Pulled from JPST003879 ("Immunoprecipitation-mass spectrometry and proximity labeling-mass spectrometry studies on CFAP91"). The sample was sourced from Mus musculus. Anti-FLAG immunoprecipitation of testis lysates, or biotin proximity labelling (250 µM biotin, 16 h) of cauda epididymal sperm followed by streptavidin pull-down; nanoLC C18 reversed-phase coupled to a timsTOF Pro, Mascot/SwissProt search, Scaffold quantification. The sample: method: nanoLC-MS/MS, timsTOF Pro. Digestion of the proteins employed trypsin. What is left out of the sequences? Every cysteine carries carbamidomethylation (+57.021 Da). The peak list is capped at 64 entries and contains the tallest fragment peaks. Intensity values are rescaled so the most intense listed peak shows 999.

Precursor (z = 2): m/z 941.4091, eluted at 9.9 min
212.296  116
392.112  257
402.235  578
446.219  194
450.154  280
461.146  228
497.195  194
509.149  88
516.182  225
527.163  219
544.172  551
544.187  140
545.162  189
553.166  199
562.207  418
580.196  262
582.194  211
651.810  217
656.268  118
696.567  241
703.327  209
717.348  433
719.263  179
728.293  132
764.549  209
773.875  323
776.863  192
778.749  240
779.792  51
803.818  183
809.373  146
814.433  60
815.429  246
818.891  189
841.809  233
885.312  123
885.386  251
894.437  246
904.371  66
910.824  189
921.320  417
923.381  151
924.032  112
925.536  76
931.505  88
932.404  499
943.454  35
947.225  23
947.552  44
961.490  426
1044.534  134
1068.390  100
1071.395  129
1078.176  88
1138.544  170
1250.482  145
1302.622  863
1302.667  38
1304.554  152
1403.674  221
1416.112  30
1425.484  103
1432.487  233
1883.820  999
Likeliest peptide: SCGSSTPDEFPSDIPGTK - probable
Chemical formula: C78H120N20O32S
Precursor mass error: -3.3 ppm
Matched intensity: 28%
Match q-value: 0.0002
Protein: Eukaryotic translation initiation factor 2 subunit 3, Y-linked (Eif2s3y, Q9Z0N2)
Location: 104-121
Residues whose order the peaks leave open: S1-S5, P7-E9, P11-I14, P15-K18
Peak annotations: 402.235 y4; 814.433 y8; 961.490 y9; 1302.622 y12; 651.810 y12^2; 1403.674 y13; 580.196 b6; 921.320 b9; 1068.390 b10; 809.373 y16-NH3^2; 461.146 b5-H2O; 932.404 prec-H2O^2